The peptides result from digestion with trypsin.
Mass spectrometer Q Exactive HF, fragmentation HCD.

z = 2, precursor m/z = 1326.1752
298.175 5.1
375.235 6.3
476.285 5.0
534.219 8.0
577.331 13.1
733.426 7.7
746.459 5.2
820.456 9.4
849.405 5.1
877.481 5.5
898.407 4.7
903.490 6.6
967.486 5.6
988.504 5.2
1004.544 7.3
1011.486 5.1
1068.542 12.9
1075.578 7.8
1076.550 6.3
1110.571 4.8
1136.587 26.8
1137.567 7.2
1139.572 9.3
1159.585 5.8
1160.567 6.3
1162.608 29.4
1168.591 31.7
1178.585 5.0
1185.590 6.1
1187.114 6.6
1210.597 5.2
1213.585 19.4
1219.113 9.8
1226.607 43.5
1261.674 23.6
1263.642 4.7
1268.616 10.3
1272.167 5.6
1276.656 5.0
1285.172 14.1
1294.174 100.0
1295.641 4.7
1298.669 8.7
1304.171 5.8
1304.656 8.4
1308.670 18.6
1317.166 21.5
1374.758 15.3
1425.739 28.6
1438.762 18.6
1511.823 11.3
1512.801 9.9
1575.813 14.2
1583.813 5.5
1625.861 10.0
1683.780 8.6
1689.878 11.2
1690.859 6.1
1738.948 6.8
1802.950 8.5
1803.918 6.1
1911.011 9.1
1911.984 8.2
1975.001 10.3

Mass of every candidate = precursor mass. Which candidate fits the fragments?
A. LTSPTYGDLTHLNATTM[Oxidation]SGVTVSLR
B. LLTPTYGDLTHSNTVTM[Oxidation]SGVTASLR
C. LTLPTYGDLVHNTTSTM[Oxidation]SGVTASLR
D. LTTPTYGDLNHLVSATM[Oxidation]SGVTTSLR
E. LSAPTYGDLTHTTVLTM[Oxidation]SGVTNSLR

D fits best.

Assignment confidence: 0.99
Identified fragments:
375.24: y3
476.29: y4
577.33: y5
733.43: y7
820.46: y8
967.49: y9
1068.54: y10
1139.57: y11
1226.61: y12
1438.76: y14
1575.81: y15
1689.88: y16
1802.95: y17
1975.00: y19
1168.59: y22^2+
1219.11: y23^2+
849.41: b8
1213.59: b11
1425.74: b13
1583.81: b15
903.49: y9-64
1004.54: y10-64
1075.58: y11-64
1162.61: y12-64
1261.67: y13-64
1374.76: y14-64
1511.82: y15-64
1625.86: y16-64
1738.95: y17-64
1911.01: y19-64
1136.59: y22-64^2+
1159.59: y22-18^2+
1187.11: y23-64^2+
1210.60: y23-17^2+
298.18: b3-18
1308.67: b12-18
1185.59: a11
1294.17: precursor-64^2+
1317.17: precursor-18^2+
534.22: int PTYGD